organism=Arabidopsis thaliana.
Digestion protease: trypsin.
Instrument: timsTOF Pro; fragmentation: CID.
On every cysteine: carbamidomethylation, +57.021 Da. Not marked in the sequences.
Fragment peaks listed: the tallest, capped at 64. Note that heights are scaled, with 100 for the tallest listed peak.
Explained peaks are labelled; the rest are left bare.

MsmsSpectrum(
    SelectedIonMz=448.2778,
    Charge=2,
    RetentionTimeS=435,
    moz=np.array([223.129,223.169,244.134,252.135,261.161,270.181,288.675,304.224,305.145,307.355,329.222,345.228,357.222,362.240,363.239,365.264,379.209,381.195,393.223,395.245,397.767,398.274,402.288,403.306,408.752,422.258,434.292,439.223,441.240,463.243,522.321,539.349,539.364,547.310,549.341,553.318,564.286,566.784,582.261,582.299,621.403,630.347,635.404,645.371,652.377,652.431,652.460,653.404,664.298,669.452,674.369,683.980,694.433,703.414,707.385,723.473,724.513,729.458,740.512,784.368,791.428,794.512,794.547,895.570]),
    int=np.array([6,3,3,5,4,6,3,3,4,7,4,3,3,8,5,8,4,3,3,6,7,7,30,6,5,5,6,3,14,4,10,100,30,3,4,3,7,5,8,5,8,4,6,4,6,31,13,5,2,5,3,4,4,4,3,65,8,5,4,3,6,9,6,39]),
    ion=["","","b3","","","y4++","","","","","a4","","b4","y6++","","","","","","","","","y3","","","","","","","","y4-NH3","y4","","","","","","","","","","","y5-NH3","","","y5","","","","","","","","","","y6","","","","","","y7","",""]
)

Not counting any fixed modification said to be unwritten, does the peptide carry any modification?
No, none to report.

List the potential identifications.
TAAIHVKR [almost certain, 99%]